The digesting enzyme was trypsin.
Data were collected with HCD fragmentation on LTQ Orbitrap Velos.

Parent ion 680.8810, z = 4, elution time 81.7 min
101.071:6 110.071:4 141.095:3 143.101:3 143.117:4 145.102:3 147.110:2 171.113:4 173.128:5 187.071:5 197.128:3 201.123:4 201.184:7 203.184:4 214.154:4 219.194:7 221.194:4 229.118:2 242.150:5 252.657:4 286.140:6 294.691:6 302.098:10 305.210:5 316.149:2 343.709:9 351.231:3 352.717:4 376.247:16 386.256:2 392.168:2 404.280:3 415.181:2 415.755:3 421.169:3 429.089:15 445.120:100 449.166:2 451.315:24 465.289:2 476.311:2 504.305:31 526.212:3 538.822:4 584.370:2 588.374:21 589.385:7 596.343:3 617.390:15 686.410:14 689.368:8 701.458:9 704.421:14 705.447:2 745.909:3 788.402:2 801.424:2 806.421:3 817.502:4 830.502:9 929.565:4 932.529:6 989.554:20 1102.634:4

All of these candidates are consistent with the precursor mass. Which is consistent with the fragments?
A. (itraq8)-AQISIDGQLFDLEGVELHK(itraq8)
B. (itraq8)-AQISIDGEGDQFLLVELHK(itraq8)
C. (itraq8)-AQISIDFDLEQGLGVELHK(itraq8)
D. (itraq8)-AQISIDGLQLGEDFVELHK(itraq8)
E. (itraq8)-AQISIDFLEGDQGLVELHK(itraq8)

D - (itraq8)-AQISIDGLQLGEDFVELHK(itraq8).

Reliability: 99%
Fragment assignments:
y1: 451.32
y2: 588.37
y2^2+: 294.69
y3: 701.46
y3^2+: 351.23
y4: 830.50
y4^2+: 415.76
y5: 929.57
y5^2+: 465.29
y6^2+: 538.82
y7^2+: 596.34
y9^2+: 689.37
y10^2+: 745.91
b1: 376.25
b2: 504.31
b3: 617.39
b4: 704.42
b5: 817.50
b6: 932.53
b7: 989.55
b8: 1102.63
y11-NH3^2+: 801.42
b4-H2O: 686.41
a2: 476.31
a3: 589.39
internal-GL-CO: 143.12
internal-GL: 171.11
internal-IS-CO: 173.13
internal-GE: 187.07
internal-IS: 201.12
internal-QI-CO: 214.15
internal-ID: 229.12
internal-QI: 242.15
internal-IDG: 286.14
internal-GED: 302.10
internal-SID: 316.15
internal-LGED: 415.18
internal-GEDF: 449.17
imm. Q: 101.07
imm. H: 110.07
tag ion: 305.21